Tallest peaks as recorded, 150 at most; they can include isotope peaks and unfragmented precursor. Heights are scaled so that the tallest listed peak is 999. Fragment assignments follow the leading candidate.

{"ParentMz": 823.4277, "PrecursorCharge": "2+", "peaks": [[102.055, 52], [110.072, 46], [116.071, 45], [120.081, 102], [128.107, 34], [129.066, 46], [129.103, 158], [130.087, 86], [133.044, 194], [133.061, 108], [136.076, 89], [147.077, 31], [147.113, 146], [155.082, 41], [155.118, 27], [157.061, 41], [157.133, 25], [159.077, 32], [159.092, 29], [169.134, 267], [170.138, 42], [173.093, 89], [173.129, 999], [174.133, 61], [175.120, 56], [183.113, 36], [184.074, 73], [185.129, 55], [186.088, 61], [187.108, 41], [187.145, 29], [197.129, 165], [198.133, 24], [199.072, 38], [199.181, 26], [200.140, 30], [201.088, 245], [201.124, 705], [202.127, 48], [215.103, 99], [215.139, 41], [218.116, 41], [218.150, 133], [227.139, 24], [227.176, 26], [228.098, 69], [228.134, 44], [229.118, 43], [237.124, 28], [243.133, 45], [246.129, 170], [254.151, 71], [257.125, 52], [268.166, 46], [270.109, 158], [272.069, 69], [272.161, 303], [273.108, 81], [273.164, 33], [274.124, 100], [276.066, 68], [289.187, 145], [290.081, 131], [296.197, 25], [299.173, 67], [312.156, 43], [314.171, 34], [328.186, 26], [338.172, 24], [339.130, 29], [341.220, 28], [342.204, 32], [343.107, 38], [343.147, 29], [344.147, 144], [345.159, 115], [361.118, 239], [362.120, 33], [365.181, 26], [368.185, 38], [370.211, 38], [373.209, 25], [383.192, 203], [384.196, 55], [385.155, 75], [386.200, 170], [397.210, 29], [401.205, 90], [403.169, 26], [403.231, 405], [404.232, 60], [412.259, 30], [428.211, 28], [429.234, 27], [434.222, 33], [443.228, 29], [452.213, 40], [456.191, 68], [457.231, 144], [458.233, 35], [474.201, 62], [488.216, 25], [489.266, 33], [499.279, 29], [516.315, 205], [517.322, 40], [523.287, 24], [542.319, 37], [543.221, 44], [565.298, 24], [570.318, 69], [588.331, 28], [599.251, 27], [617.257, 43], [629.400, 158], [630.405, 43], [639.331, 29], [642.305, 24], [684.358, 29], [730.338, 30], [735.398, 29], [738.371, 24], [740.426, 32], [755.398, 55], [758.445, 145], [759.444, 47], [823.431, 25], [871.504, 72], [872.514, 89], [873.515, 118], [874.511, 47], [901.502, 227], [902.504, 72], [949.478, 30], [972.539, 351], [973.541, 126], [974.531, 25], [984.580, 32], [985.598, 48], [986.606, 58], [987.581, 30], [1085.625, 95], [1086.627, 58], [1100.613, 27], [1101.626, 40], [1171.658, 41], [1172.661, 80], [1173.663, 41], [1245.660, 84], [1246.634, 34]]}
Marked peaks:
147.113 y1
218.150 y2
289.187 y3
403.231 y4
516.315 y5
629.400 y6
758.445 y7
901.502 y8
972.539 y9
1085.625 y10
1245.660 y11
201.124 b2
272.161 b3
401.205 b4
129.103 y1-H2O
130.087 y1-NH3
200.140 y2-H2O
386.200 y4-NH3
740.426 y7-H2O
183.113 b2-H2O
254.151 b3-H2O
383.192 b4-H2O
543.221 b5-H2O
173.129 a2
373.209 a4
823.431 parent^2+
157.133 int. IA-CO
173.093 int. AE-CO
185.129 int. IA
186.088 int. NA
187.108 int. AE[Methyl]-CO
199.181 int. LI-CO
201.088 int. AE
215.103 int. AE[Methyl]
215.139 int. EL-CO
227.176 int. LI
228.134 int. IN
243.133 int. EL
246.129 int. C[Carbamidomethyl]L-CO
257.125 int. NAA
272.069 int. EC[Carbamidomethyl]-H2O
273.108 int. E[Methyl]E
274.124 int. C[Carbamidomethyl]L
290.081 int. EC[Carbamidomethyl]
299.173 int. INA
314.171 int. IAE
328.186 int. LAE[Methyl]
341.220 int. LIN
343.107 int. AEC[Carbamidomethyl]-H2O
344.147 int. AE[Methyl]E
345.159 int. C[Carbamidomethyl]LA
361.118 int. AEC[Carbamidomethyl]
370.211 int. INAA
385.155 int. EC[Carbamidomethyl]L-H2O
403.169 int. EC[Carbamidomethyl]L
412.259 int. LINA
457.231 int. LAE[Methyl]E
474.201 int. IAEC[Carbamidomethyl]
488.216 int. C[Carbamidomethyl]LAE[Methyl]
499.279 int. E[Methyl]ELI
102.055 E immonium
133.044 C(cam) immonium
174.133 a2 isotope
202.127 b2 isotope
273.164 b3 isotope
362.120 int. AEC[Carbamidomethyl] isotope
384.196 b4-H2O isotope
404.232 y4 isotope
458.233 int. LAE[Methyl]E isotope
517.322 y5 isotope
630.405 y6 isotope
759.444 y7 isotope
902.504 y8 isotope
973.541 y9 isotope
1086.627 y10 isotope
Top hit: SIAEC[Carbamidomethyl]LAE[Methyl]ELINAAK
ID confidence: probable
Other possibilities: none in contention
PTMs: carbamidomethylation on C5 and methylation on E8; Chemical formula: C70H120N18O25S; Monoisotopic mass: 1644.8393 Da; Matched intensity: 70%; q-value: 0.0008; Species: Neurospora crassa; Observed mass: 1644.841 Da

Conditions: Taxon: Neurospora crassa. Experimental condition: strain: FGSC 2489; genotype: wild type; medium: Vogel's salts, pre-grown on 2% sucrose; treatment: cellobiose; dose: 0.5%; time: 2 minute. Protein cleavage by trypsin. Tandem mass spectra were obtained on Q Exactive.